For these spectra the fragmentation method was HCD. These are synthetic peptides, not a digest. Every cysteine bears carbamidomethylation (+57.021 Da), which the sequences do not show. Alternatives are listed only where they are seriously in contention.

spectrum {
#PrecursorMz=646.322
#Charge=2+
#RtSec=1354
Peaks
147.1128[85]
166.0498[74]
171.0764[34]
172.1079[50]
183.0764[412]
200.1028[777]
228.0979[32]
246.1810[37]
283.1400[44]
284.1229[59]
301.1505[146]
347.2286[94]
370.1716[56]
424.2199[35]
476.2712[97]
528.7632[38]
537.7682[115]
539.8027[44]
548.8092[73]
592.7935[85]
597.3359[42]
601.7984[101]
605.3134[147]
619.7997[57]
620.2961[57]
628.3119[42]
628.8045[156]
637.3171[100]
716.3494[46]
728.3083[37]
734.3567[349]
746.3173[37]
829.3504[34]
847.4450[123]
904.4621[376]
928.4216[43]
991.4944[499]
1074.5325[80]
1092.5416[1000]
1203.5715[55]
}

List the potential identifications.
{"AQTSGIEEETVK": "99%"}

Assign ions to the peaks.
y1 147.1128, a2 172.1079, b2-NH3 183.0764, b2 200.1028, y2 246.1810, b3-H2O 283.1400, b3-NH3 284.1229, b3 301.1505, y3 347.2286, b4-H2O 370.1716, y7 2+ 424.2199, y4 476.2712, y10-H2O 2+ 537.7682, y11-H2O 2+ 601.7984, y5 605.3134, precursor-H2O 2+ 637.3171, y6-H2O 716.3494, y6 734.3567, y7 847.4450, y8 904.4621, y9 991.4944, y10-H2O 1074.5325, y10 1092.5416, y11-NH3 1203.5715

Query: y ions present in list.
y1, y2, y3, y4, y5, y6, y7, y8, y9 and y10.

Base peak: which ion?
m/z 1092.5416 = y10; the last 10 residues (TSGIEEETVK), charge 1+.

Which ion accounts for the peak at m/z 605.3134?
Assignment for m/z 605.3134: y5, i.e. the last 5 residues (EETVK), charge 1+.

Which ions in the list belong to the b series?
b2 and b3.